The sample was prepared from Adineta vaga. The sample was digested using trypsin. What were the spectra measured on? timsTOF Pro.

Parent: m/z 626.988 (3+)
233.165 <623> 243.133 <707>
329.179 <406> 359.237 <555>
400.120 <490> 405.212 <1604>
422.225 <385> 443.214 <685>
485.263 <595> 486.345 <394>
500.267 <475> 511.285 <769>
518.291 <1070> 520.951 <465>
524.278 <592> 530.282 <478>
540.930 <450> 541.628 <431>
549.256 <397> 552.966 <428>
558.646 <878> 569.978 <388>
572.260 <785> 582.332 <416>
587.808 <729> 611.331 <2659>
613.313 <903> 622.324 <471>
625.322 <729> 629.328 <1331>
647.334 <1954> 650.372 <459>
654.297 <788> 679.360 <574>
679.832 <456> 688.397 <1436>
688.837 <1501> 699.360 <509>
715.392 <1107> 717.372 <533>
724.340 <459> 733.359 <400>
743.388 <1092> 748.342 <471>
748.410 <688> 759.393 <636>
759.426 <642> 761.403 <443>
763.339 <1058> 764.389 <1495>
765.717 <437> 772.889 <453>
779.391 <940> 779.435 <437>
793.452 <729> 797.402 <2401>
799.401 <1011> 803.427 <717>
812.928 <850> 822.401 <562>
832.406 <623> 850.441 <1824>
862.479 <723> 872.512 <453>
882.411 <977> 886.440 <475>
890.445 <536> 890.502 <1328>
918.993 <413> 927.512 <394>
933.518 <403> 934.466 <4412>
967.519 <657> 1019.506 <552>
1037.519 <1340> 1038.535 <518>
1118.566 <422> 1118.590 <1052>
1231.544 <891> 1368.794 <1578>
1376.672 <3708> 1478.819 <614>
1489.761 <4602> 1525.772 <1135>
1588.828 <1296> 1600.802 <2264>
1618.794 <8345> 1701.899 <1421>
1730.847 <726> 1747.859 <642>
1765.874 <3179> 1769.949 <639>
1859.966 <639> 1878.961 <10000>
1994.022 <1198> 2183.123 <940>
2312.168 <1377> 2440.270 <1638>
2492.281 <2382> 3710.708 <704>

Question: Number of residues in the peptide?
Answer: Residue count: 15.

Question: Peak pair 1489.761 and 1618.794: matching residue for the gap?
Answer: The two peaks differ by 129.033; this matches glutamate (E), residue mass 129.043.

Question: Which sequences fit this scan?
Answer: LFELEEAIHWHDALR, almost certain, 99%

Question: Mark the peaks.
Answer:
| m/z | ion |
|---|---|
| 233.165 | a2 |
| 359.237 | y3 |
| 443.214 | internal LEEA |
| 524.278 | y8++ |
| 611.331 | y5 |
| 679.832 | y11-H2O++ |
| 688.837 | y11++ |
| 779.391 | y6-H2O |
| 797.402 | y6 |
| 832.406 | b7 |
| 934.466 | y7 |
| 1118.590 | y9 |
| 1376.672 | y11 |
| 1489.761 | y12 |
| 1600.802 | y13-H2O |
| 1618.794 | y13 |
| 1747.859 | y14-H2O |
| 1765.874 | y14 |
| 1878.961 | parent |

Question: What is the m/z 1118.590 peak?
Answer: The m/z 1118.590 peak is y9, meaning the last 9 residues (AIHWHDALR), charge 1+.

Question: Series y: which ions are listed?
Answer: y3, y5, y6, y7, y8, y9, y11, y12, y13 and y14.

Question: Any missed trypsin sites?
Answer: No, none.